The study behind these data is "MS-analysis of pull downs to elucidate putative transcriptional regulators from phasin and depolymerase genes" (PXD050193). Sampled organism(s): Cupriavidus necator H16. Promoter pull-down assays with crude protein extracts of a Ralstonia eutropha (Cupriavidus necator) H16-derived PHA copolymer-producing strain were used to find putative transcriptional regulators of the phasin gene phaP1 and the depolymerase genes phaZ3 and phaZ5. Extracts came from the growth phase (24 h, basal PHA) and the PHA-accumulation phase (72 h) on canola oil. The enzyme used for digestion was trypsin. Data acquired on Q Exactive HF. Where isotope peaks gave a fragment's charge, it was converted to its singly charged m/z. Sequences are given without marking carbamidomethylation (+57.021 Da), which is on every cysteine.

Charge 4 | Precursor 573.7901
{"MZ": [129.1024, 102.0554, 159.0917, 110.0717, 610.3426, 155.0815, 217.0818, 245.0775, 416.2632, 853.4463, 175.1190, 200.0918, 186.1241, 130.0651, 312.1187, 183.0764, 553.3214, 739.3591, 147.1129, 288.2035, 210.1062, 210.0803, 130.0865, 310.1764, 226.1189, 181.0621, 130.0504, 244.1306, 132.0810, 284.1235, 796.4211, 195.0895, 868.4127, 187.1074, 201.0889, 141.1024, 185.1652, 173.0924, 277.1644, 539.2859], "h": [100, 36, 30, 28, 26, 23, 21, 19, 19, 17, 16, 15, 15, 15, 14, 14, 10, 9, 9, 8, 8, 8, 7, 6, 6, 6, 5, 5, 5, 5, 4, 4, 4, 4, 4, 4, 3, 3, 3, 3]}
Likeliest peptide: [Gln->pyro-Glu]-QAEADKLEAGKTDVGWGHQIR
Match confidence: 99%
Formula: C99H154N30O33
Theoretical neutral mass: 2291.1295 Da
Bond coverage: 11 of 20
Fragment annotation: 175.12 y1+, 288.20 y2+, 416.26 y3+, 553.32 y4+, 277.16 y4++, 610.34 y5+, 796.42 y6+, 853.45 y7+, 183.08 b2+, 312.12 b3+, 739.36 b7+, 868.41 b8+, 155.08 a2+, 284.12 a3+, 173.09 int(AE-CO), 186.12 int(GK), 195.09 int(GH), 201.09 int(AE), 217.08 int(TD), 244.13 int(DK), 102.06 Imm-E, 110.07 Imm-H, 159.09 Imm-W